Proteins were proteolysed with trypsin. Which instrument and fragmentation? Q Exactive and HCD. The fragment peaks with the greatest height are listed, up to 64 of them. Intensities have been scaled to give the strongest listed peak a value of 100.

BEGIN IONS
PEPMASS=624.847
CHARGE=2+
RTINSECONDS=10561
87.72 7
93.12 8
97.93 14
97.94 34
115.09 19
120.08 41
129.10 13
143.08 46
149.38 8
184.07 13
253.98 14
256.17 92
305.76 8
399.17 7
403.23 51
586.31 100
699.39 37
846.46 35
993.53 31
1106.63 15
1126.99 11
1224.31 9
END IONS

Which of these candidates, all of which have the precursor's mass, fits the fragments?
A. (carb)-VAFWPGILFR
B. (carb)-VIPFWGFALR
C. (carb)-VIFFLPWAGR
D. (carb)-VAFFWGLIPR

C - (carb)-VIFFLPWAGR. Totals of matched b and y ions: 2 for A, 4 for B, 7 for C and 2 for D.

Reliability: 90%
Peak assignments: 586.31 y5; 699.39 y6; 846.46 y7; 993.53 y8; 143.08 b1; 256.17 b2; 403.23 b3; 115.09 a1; 120.08 F immonium